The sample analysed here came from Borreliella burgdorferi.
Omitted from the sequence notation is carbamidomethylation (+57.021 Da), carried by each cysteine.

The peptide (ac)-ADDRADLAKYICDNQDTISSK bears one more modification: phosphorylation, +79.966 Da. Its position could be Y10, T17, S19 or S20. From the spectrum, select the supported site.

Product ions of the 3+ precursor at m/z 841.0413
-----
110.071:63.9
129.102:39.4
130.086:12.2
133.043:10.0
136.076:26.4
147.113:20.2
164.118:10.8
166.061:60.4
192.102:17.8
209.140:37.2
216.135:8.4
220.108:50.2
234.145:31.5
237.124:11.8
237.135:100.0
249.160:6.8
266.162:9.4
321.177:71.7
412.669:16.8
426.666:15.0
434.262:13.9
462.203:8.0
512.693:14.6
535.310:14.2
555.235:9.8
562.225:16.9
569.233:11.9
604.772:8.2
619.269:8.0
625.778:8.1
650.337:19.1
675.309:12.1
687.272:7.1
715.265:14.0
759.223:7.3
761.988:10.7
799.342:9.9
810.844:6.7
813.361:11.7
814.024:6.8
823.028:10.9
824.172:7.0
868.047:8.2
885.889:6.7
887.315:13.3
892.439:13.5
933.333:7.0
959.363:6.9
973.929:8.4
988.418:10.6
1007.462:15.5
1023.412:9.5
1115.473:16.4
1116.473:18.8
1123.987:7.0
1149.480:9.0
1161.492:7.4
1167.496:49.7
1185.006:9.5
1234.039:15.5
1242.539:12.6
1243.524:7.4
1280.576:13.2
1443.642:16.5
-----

The signal assigned to y6 at 650.337, y9 at 1007.462 and y10 at 1167.496 is compatible with Y10 and not with T17. y3 at 321.177, y6 at 650.337 and y10 at 1167.496 will fit Y10 but will not fit S19. Agreement with y2 at 234.145, y3 at 321.177 and y10 at 1167.496 is found for Y10 but not for S20. It is on Y10, making the peptide (ac)-ADDRADLAKY(ph)ICDNQDTISSK.

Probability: 99%
Peak annotations:
147.113  y1 +K
234.145  y2 +S
321.177  y3 +S
434.262  y4 +I
535.310  y5 +T
650.337  y6 +D
892.439  y8 +NQ
1007.462  y9 +D
1167.496  y10 +C
1280.576  y11 +I
129.102  y1-H2O
130.086  y1-NH3
216.135  y2-H2O
1149.480  y10-H2O
133.043  C(cam) immonium
136.076  Y immonium